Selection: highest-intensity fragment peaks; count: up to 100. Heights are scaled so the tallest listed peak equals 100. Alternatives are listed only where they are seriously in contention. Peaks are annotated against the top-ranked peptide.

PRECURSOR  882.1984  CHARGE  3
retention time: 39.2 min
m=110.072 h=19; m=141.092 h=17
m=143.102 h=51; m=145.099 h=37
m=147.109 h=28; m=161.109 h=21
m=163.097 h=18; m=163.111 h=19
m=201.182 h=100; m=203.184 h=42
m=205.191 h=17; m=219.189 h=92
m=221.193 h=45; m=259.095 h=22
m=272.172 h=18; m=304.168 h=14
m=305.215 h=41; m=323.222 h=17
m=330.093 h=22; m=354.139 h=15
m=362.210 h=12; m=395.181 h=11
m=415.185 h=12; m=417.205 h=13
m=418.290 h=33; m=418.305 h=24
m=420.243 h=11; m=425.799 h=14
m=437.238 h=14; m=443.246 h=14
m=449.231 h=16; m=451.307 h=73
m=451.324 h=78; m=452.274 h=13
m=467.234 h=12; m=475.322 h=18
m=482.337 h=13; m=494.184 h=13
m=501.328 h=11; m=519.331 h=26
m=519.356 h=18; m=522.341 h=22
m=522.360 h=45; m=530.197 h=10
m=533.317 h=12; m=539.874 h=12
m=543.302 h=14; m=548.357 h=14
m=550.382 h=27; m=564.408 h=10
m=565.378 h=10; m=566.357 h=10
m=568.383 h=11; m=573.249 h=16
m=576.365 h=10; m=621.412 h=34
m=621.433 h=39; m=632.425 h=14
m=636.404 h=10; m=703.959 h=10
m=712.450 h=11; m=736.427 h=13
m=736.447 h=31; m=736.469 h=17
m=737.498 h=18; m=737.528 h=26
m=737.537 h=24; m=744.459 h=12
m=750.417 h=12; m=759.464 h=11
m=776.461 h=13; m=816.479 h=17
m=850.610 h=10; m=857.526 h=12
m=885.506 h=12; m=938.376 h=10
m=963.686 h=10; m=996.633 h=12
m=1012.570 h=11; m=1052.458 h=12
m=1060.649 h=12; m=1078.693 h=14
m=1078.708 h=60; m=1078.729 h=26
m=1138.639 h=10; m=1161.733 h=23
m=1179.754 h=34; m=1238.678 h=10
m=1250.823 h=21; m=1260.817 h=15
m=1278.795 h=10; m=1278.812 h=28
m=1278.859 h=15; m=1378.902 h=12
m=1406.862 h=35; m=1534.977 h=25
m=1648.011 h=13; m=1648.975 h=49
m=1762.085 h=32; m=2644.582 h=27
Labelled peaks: 451.32 = y1+ | 522.36 = y2+ | 621.43 = y3+ | 736.45 = y4+ | 737.50 = b1+ | 850.61 = b2+ | 425.80 = b2++ | 963.69 = b3+ | 482.34 = b3++ | 1078.71 = b4+ | 1179.75 = b5+ | 1278.81 = b6+ | 1406.86 = b7+ | 703.96 = b7++ | 1648.98 = b9+ | 1762.09 = b10+ | 1012.57 = b12++ | 1161.73 = b5-H2O+ | 1260.82 = b6-H2O+ | 759.46 = b8-NH3++ | 816.48 = b9-NH3++ | 1250.82 = a6+ | 2644.58 = precursor+
Suggested sequence: (itraq8)-K(itraq8)LLDTVQQNLFDVAK(itraq8) (0.99)
Modified residues: an iTRAQ 8-plex tag on the N-terminus, an iTRAQ 8-plex tag on K1 and an iTRAQ 8-plex tag on K15
Molecular formula: C99[13C]21H202N29[15N]3O33
Precursor error: +0.2 ppm
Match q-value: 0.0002
Stretches of unproven order: Q8-N9

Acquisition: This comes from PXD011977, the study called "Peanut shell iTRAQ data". Sample source (organism): Arachis hypogaea. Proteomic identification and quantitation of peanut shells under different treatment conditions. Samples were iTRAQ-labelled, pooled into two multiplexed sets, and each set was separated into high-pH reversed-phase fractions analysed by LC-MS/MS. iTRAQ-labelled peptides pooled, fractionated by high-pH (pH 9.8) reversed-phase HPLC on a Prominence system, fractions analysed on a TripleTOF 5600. Recorded for this sample: run type: fraction series; material: shell; extract: high-pH reversed-phase peptide fraction; itraq channels: mixed treatment conditions. Peptides were produced with trypsin as the protease. Instrument for these spectra: TripleTOF 5600.